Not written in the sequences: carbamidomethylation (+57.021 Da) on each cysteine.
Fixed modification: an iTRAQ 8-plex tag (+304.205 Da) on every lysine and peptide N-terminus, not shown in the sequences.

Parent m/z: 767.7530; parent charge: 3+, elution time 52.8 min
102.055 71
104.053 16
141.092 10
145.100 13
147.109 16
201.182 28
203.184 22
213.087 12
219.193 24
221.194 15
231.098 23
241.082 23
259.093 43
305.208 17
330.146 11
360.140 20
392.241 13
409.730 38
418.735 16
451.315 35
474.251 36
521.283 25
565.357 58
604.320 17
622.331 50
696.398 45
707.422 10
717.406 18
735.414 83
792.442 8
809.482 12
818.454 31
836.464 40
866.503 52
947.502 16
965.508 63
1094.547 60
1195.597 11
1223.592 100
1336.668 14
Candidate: SETITEEELVGLMNK, probability 99%
Modifications: only the fixed ones
Error: -1.0 ppm
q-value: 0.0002
Observed mass: 2300.237 Da
Explained peaks: b8 (1223.592), b4 (735.414), immonium E (102.055), b6 (965.508), b7 (1094.547), y2 (565.357), y5 (866.503), b3 (622.331), y3 (696.398), int EE (259.093), b5 (836.464), y1 (451.315), b5-H2O (818.454), b2 (521.283), int EE-H2O (241.082), int ET (231.098), int TEE (360.140), b4-H2O (717.406), intact tag (305.208), b3-H2O (604.320), immonium M (104.053), b6-H2O (947.502), b9 (1336.668), b1 (392.241), y4 (809.482), int ET-H2O (213.087), a8 (1195.597), a4 (707.422)

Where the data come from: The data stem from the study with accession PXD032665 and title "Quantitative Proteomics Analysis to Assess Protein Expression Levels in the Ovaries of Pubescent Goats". organism=Capra hircus. Recorded for this sample: strain: Anhui white goat; material: ovary; itraq mix: prepubertal and pubertal ovaries. Enzyme used for proteolysis: trypsin. Instrument: Q Exactive HF.